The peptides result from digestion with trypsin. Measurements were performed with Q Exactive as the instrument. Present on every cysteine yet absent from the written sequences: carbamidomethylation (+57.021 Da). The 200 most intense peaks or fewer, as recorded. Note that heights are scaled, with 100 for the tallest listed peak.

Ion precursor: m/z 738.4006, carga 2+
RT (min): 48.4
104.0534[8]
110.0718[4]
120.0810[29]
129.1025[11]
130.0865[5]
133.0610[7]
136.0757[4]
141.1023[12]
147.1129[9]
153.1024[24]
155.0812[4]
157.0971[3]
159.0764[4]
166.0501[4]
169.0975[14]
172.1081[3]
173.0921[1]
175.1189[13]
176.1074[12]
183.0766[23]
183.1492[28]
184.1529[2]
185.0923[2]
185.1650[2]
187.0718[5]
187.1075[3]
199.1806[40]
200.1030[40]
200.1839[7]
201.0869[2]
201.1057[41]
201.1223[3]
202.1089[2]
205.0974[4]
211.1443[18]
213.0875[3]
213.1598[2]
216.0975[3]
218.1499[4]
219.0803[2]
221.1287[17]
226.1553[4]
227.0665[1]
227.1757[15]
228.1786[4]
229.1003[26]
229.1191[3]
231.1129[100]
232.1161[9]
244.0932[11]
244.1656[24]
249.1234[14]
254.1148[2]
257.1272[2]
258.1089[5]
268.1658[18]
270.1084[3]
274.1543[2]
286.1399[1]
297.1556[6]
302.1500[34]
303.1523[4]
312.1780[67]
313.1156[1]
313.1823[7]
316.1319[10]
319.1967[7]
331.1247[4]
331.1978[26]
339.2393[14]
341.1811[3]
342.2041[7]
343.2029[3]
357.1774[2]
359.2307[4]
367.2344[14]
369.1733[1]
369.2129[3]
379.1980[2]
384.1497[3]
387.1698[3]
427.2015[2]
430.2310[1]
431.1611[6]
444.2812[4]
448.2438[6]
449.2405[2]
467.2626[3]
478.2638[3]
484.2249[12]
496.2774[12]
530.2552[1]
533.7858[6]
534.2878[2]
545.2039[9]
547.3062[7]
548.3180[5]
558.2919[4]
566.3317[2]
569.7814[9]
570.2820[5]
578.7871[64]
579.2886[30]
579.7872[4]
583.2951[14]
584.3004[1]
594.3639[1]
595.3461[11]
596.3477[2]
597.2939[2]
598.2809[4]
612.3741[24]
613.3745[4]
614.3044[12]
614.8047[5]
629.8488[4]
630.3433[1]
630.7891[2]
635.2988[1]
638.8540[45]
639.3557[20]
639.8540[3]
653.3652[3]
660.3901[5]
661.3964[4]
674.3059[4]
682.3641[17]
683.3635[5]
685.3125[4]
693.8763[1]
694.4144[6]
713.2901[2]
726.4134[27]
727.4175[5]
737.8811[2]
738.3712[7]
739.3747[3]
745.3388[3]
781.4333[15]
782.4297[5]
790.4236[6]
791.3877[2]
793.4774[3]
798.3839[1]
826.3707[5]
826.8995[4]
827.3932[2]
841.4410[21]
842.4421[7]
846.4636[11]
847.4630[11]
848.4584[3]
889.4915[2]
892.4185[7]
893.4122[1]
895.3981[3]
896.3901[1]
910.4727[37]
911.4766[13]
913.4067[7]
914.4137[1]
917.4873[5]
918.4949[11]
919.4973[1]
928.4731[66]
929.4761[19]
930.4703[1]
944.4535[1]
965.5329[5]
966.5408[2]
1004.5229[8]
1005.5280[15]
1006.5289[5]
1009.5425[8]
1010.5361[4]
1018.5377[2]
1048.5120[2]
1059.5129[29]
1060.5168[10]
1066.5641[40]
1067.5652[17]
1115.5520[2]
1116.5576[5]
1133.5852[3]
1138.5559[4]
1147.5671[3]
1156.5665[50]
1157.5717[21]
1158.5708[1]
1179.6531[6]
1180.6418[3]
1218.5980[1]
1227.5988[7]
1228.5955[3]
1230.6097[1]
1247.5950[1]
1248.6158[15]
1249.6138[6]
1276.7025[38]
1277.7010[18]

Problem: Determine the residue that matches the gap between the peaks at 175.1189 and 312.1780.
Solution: For a gap of 137.0591, the match is histidine (H), with residue mass 137.0589.

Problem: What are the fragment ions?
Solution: [(175.1189, "y1 +R"), (312.1780, "y2 +H"), (427.2015, "y3 +D"), (484.2249, "y4 +G"), (583.2951, "y5 +V"), (682.3641, "y6 +V"), (781.4333, "y7 +V"), (910.4727, "y8 +E"), (1009.5425, "y9 +V"), (1066.5641, "y10 +G"), (533.7858, "y10^2"), (1179.6531, "y11 +L"), (1276.7025, "y12 +P"), (638.8540, "y12^2"), (200.1030, "b2 +AQ"), (297.1556, "b3 +P"), (467.2626, "b5 +LG"), (566.3317, "b6 +V"), (629.8488, "y12-18^2"), (693.8763, "y13-18^2"), (183.0766, "b2-17"), (548.3180, "b6-18"), (172.1081, "a2"), (268.1658, "int PLG"), (286.1399, "int GVE"), (367.2344, "int PLGV"), (496.2774, "int PLGVE"), (595.3461, "int PLGVEV"), (110.0718, "imm(H)"), (313.1823, "y2 13C"), (534.2878, "y10^2 13C"), (584.3004, "y5 13C"), (596.3477, "int PLGVEV 13C"), (639.3557, "y12^2 13C"), (639.8540, "y12^2 13C2"), (683.3635, "y6 13C"), (782.4297, "y7 13C"), (911.4766, "y8 13C"), (1067.5652, "y10 13C"), (1277.7010, "y12 13C")]

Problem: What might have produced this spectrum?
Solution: AQPLGVEVVVGDHR 99%